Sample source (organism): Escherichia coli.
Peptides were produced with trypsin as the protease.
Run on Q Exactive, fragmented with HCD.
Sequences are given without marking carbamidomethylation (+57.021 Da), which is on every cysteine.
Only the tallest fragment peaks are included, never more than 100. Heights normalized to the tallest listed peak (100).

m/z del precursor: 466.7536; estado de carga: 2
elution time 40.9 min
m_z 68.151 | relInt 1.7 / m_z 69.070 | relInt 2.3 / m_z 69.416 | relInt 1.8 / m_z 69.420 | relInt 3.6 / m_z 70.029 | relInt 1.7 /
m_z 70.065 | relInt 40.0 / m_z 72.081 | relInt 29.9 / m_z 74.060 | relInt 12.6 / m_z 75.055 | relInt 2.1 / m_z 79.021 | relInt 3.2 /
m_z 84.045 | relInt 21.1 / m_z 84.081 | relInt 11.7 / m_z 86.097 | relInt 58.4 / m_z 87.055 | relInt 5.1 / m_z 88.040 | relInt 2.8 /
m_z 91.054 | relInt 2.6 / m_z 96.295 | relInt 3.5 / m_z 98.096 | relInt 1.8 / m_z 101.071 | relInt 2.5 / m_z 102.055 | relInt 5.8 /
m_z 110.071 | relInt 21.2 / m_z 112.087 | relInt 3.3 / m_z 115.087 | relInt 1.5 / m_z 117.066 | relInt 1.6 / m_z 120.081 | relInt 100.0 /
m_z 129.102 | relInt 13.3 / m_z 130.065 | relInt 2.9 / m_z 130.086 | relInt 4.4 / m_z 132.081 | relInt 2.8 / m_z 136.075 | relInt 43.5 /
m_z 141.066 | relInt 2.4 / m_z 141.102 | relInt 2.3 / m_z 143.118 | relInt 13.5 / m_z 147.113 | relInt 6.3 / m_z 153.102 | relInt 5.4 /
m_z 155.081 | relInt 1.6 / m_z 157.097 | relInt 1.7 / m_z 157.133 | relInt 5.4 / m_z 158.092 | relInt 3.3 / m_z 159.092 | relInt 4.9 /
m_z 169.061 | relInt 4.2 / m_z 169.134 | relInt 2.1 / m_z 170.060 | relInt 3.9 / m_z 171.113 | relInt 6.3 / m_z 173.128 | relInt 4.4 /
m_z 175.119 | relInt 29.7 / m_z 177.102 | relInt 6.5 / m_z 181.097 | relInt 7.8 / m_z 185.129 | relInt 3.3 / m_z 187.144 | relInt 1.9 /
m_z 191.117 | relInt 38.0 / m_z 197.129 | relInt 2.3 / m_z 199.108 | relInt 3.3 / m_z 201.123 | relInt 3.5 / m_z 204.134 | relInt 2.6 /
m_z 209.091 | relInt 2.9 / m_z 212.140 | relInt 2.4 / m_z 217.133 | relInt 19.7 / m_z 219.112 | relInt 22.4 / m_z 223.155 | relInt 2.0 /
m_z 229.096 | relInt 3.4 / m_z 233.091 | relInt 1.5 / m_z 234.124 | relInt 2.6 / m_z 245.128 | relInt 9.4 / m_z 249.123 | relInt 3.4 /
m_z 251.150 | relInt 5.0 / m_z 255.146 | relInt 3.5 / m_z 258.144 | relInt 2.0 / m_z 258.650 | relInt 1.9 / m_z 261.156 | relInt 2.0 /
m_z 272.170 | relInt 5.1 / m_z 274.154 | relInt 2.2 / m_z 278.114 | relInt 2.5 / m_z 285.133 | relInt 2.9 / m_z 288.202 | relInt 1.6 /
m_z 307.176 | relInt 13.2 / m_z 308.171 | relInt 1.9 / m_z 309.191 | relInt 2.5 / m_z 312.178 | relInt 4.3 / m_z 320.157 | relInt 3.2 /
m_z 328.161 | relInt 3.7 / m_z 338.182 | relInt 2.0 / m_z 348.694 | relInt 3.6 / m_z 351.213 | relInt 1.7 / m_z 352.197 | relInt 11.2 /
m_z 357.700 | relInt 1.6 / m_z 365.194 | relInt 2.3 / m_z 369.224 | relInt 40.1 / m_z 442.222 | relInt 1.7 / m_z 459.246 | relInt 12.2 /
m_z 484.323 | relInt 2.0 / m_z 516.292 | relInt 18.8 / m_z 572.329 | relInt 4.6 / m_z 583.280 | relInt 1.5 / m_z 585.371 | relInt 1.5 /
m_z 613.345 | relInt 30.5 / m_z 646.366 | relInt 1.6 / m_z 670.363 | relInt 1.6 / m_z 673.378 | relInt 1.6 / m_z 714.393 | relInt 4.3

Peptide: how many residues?
8 residues in total.

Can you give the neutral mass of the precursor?
The expression (m/z − 1.00728) × 2 evaluates to 931.493 Da.

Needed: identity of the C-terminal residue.
It is arginine (R).

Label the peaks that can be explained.
70.065: imm. P | 74.060: imm. T | 112.087: imm. R-NH3 | 120.081: imm. F | 158.092: y1-NH3 | 171.113: TP-CO internal | 175.119: y1 | 181.097: TP-H2O internal | 191.117: a2 | 199.108: TP internal | 217.133: PF-CO internal | 219.112: b2 | 245.128: PF internal | 249.123: FT internal | 255.146: y2-NH3 | 258.650: y4++ | 272.170: y2 | 307.176: y5++ | 320.157: b3 | 348.694: y6-H2O++ | 351.213: y3-H2O | 352.197: y3-NH3 | 357.700: y6++ | 369.224: y3 | 516.292: y4 | 613.345: y5 | 714.393: y6

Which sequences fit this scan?
AFTPFPPR (confidence 0.99)